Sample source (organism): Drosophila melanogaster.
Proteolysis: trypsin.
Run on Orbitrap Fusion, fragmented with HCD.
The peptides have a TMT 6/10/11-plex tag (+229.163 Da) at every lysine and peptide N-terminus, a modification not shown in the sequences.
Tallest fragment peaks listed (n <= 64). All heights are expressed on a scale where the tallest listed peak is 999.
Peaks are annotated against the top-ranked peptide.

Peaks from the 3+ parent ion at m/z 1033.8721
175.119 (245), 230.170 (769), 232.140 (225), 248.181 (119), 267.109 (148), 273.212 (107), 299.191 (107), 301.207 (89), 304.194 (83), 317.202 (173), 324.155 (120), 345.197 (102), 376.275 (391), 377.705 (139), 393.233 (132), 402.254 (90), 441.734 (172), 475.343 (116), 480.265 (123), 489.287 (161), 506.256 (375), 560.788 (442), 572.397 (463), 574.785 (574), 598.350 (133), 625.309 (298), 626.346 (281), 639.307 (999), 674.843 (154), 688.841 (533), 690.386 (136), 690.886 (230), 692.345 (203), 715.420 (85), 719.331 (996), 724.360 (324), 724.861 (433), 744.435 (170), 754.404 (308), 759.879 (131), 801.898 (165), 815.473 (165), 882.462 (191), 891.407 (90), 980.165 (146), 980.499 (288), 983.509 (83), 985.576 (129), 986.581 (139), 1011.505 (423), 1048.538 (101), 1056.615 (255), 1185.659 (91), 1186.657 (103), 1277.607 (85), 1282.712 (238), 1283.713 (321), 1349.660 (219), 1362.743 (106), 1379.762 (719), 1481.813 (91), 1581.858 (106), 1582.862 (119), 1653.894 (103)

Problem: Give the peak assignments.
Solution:
ion	m/z
y1	175.12
y7	744.44
y8	815.47
y10	985.58
y11	1056.62
y12	1185.66
y13	1282.71
y14	1379.76
y14++	690.39
y16	1581.86
b1	301.21
b2	402.25
b3	489.29
b4	626.35
b5	754.40
b5++	377.71
b6	882.46
b6++	441.73
b7	1011.51
b7++	506.26
b8++	574.79
b9	1277.61
b9++	639.31
b10++	688.84
b11++	724.36
b12++	759.88
y14-NH3	1362.74
a1	273.21
a4	598.35
a7	983.51
int(EH)	267.11
int(PPE)	324.16
intact tag	230.17
b11++ isotope	724.86
y10 isotope	986.58
y12 isotope	1186.66
y13 isotope	1283.71
y16 isotope	1582.86

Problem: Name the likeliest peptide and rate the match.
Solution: ATSHQQEHEVAATTPPEAGLAGALSQLR
ID confidence: near certain

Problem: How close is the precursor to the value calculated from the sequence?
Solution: A theoretical m/z of 1033.8722 puts the error at -0.1 ppm.

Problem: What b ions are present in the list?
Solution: b1, b2, b3, b4, b5, b6, b7, b8, b9, b10, b11 and b12.

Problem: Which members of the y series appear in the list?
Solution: y1, y7, y8, y10, y11, y12, y13, y14 and y16.